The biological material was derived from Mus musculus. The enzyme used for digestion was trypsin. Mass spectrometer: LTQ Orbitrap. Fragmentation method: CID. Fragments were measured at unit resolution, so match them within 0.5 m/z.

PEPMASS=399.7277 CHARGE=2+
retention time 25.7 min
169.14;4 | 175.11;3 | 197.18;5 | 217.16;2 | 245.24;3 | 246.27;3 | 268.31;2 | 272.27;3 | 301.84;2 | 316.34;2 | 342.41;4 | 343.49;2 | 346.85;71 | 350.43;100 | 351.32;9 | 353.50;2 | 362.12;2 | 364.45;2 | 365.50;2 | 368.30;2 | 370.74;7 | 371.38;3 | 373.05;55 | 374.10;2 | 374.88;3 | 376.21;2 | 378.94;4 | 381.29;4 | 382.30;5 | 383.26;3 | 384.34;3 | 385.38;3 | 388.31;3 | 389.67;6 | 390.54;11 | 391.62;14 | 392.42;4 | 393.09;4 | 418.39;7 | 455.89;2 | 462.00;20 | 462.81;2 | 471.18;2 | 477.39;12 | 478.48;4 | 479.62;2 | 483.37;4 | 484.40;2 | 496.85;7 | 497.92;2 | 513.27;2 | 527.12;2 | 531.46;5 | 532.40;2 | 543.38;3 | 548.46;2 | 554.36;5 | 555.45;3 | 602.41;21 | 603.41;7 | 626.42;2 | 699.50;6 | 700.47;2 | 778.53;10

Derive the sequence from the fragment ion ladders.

Since the precursor at m/z 399.7277 has charge 2+, its neutral mass is 797.441 Da.

From a start of water plus a proton (19.018), the y ions read from the C-terminal end:
y1 175.11: +156.09 = R
y3 418.39: +243.28 = a gap that may be D + K/Q, or E + N, or G + W, or R + S (this step gives no order)
y4 531.46: +113.07 = L/I
y5 602.41: +70.95 = A
y6 699.50: +97.09 = P
Gap between the last y ion and the whole peptide (MH+): 98.95 = V

b ladder from the N-terminus, baseline proton = 1.007:
b2 197.18: +196.17 = a gap that may be P + V (this step gives no order)
b4 381.29: +184.11 = a gap that may be A + L/I, or P + S (this step gives no order)
Mass difference, last b ion to MH+ minus H2O: 399.15 = residues left unassigned

These steps get as far as VPAL<gap 243.28>R, leaving the gaps open. L stands for leucine or isoleucine, which have the same mass.

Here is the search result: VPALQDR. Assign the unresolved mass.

QD weighs 243.086, for the gap of 243.28.
Whole peptide: calculated 797.440 Da, measured 797.441.

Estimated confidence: 95%
Annotated peaks: a2 (169.14); y1 (175.11); b2 (197.18); y2-H2O (272.27); y6^2 (350.43); b4 (381.29); parent-H2O^2 (390.54); parent-NH3^2 (391.62); y3 (418.39); y4 (531.46); y4 13C (532.40); y5 (602.41); y5 13C (603.41); y6 (699.50); y6 13C (700.47)